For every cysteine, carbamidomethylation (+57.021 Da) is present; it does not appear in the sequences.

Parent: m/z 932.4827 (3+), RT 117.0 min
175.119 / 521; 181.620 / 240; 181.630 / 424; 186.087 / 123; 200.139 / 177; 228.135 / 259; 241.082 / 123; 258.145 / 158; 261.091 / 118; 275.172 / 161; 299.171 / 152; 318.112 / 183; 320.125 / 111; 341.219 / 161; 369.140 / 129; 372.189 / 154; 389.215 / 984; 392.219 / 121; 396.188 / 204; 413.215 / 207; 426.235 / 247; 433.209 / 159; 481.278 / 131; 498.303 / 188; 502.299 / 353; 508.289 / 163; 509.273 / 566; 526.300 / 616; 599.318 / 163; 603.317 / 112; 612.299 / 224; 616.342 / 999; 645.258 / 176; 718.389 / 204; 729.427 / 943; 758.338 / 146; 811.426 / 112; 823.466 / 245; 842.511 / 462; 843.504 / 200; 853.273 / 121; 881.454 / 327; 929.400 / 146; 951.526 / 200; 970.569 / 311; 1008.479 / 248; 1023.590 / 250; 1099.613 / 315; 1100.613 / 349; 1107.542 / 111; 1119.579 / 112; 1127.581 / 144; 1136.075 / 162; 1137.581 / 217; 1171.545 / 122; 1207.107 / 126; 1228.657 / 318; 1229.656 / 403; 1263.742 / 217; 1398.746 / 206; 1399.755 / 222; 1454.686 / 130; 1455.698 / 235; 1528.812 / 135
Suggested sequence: QVANLPSLQGEMEGLEEQILNLNQK [99%]
Mods: none
Theoretical neutral mass: 2794.4171 Da
Intensity explained: 65%
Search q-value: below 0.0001
Residues the ladder does not order: Q1-V2, P6-L8, G10-E11, M12-G14, Q24-K25
Peak assignments:
186.087	int(AN)
200.139	a(2)
228.135	b(2)
258.145	y(2)-NH3
261.091	int(EM)
275.172	y(2)
299.171	b(3)
318.112	int(GEM)
341.219	int(ILN)
372.189	y(3)-NH3
389.215	y(3)
396.188	b(4)-NH3
413.215	b(4)
426.235	int(PSLQ)
498.303	a(5)
502.299	y(4)
508.289	b(5)-H2O
509.273	b(5)-NH3
526.300	b(5)
599.318	y(5)-NH3
612.299	int(PSLQGE)
616.342	y(5)
729.427	y(6)
823.466	b(8)
842.511	y(7)
951.526	b(9)
970.569	y(8)
1099.613	y(9)
1100.613	y(9) isotope
1119.579	b(11)-H2O
1137.581	b(11)
1228.657	y(10)
1229.656	y(10) isotope
1454.686	b(14)

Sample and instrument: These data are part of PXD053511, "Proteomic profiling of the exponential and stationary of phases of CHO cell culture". The sample comes from Cricetulus griseus. Conditions of this sample: strain: CHO-K1GS (non-antibody producing); material: cell pellet; medium: CD FortiCHO with 4 mM L-glutamine; treatment: cycloheximide before harvest; dose: 100 µg/ml for 5 min; time: 96 h (exponential phase). Digestion of the proteins employed trypsin. Instrument = Orbitrap Eclipse; fragmentation = HCD.